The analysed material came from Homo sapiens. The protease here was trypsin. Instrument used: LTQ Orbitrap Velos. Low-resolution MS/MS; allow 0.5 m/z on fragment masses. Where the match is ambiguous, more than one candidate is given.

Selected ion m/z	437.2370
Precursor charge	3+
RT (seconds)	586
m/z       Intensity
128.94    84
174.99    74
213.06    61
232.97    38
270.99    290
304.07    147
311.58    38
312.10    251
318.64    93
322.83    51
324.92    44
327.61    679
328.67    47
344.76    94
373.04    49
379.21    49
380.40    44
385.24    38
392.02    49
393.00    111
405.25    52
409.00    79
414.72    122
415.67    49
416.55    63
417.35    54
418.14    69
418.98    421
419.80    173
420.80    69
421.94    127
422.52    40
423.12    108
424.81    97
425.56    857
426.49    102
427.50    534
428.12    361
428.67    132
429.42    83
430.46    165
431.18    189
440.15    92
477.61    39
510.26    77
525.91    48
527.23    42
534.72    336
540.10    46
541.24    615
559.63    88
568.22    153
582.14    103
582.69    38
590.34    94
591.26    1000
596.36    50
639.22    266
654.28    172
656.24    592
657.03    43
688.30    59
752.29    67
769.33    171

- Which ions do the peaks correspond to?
  425.56: y3
541.24: y9^2+
591.26: y10^2+
327.61: b3
559.63: b10-18^2+
426.49: y3 isotope

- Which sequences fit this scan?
  KTPAERDSIHR
Assignment confidence: 98%

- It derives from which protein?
  Leucine-rich repeat and guanylate kinase domain-containing protein (LRGUK, Q96M69), residues 658 to 668.